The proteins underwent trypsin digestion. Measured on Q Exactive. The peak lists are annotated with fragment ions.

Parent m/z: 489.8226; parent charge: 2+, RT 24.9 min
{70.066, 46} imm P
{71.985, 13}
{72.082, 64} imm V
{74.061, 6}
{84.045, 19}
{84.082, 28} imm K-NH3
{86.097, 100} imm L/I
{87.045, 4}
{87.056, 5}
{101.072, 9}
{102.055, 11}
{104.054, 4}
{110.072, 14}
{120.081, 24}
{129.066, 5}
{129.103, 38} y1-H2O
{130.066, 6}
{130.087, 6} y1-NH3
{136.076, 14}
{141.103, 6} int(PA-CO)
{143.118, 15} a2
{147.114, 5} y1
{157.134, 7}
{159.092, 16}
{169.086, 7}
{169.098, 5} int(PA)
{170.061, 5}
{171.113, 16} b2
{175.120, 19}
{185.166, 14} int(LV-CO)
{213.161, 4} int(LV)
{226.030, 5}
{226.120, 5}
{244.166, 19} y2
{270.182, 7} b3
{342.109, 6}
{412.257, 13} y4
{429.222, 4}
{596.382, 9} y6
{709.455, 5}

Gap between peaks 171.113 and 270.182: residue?
The gap equals 99.069 and corresponds to valine (V), which has a residue mass of 99.068.

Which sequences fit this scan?
GLVIALPAPK, 99%